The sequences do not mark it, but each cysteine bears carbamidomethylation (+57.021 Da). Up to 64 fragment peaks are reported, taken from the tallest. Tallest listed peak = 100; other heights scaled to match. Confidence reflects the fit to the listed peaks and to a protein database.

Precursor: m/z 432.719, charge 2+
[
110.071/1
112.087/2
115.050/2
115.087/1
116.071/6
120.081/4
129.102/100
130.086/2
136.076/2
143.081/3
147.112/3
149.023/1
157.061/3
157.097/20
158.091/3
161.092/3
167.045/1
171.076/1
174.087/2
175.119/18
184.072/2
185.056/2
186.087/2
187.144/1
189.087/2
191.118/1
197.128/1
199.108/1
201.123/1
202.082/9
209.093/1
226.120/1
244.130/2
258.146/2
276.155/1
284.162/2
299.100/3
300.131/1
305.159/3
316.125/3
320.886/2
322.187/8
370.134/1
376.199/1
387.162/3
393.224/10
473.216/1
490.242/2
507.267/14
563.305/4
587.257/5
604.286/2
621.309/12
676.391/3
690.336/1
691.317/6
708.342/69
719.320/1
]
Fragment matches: 175.119 y(1), 322.187 y(2), 393.224 y(3), 507.267 y(4), 621.309 y(5), 708.342 y(6), 157.097 b(2), 244.130 b(3), 158.091 y(1)-NH3, 305.159 y(2)-NH3, 376.199 y(3)-NH3, 490.242 y(4)-NH3, 604.286 y(5)-NH3, 690.336 y(6)-H2O, 691.317 y(6)-NH3, 226.120 b(3)-H2O, 129.102 a(2), 174.087 internal SN-CO, 184.072 internal SN-H2O, 186.087 internal NA, 202.082 internal SN, 300.131 internal NNA, 316.125 internal SNN, 387.162 internal SNNA, 112.087 imm. R-NH3, 120.081 imm. F
Match: GVSNNAFR, almost certain, 99%
Modified residues: none; Chemical formula: C36H57N13O12; Share of listed intensity explained: 82%; Bond coverage: 6 of 7; From protein: Circadian clock oscillator protein KaiC (kaiC, Q79PF4); Neutral mass: 863.423 Da

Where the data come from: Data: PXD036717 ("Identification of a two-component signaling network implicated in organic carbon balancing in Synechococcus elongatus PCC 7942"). The sample was prepared from Synechococcus elongatus PCC 7942 = FACHB-805. Recorded for this sample: strain: PCC 7942; material: cells; genotype: sucrose export strain (CscB-SPS); extract: streptavidin-enriched biotinylated proteins; comparison: ManS-APEX2 bait versus parent strain without fusion. Proteins were subjected to digestion with trypsin. For these measurements the instrument was Q Exactive. Processing: isotope clusters collapsed and converted to charge 1; other peaks left as measured.